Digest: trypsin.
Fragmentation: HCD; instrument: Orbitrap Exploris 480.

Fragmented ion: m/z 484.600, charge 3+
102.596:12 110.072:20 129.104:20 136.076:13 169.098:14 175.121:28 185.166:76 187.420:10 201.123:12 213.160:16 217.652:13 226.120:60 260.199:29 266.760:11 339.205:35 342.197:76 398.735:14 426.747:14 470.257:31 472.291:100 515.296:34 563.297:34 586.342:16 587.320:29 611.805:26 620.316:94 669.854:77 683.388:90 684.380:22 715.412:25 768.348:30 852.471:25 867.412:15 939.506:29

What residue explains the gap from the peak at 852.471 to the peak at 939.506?
Spacing 87.035 -> serine (S), residue mass 87.032.

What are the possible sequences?
- IVNWSHKDPTVR (99%)

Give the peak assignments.
y1 at 175.121, y4 at 472.291, y5 at 587.320, y6 at 715.412, y7 at 852.471, y7^2 at 426.747, y8 at 939.506, y8^2 at 470.257, y9^2 at 563.297, y10^2 at 620.316, y11^2 at 669.854, b2 at 213.160, y10-NH3^2 at 611.805, a2 at 185.166, internal-TV at 201.123, imm H at 110.072